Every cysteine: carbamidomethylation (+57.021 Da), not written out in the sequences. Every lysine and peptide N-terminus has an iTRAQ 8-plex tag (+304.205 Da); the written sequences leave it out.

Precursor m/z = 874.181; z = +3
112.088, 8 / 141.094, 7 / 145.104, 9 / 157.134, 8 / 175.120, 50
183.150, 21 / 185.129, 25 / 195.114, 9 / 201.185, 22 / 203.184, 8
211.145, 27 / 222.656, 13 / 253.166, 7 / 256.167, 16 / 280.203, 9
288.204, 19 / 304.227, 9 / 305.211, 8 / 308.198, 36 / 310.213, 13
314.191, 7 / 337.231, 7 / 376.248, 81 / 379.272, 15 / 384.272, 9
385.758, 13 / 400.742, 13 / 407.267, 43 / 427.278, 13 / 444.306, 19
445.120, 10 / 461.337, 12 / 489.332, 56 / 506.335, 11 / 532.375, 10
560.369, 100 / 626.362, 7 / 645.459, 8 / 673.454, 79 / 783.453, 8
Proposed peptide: ALALPPIVVEGIEVDQLDLRR
Assignment confidence: 90%
Other contenders: none close
Modifications: only the fixed ones | Cleavages seen: 7 of 20 | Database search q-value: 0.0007 | From protein: General transcription factor IIIC subunit 3 (Gtf3c3, D4A7Q9) | Position in protein: 834-854 | Measured neutral mass: 2619.521 Da | Residues whose order the peaks leave open: P5-D15, Q16-D18, L19-R20
Peak labels:
ion	m/z
imm(R-NH3)	112.088
internal LA-CO	157.134
y1	175.120
internal LP-CO	183.150
internal LA	185.129
internal PP	195.114
internal LP	211.145
y3 2+	222.656
tag ion	305.211
internal LPP	308.198
internal PIV	310.213
y2-NH3	314.191
b1	376.248
y6 2+	400.742
internal PPIV	407.267
y3-NH3	427.278
y3	444.306
a2	461.337
b2	489.332
internal PPIVV	506.335
a3	532.375
b3	560.369
a4	645.459
b4	673.454
y6-NH3	783.453

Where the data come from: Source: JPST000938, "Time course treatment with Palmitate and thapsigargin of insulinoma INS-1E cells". The material is from Rattus rattus. Sample conditions: material: INS-1E insulinoma cells; strain: INS-1E. Proteolysis was carried out with trypsin. Fragmentation by HCD; spectra measured on LTQ Orbitrap Velos.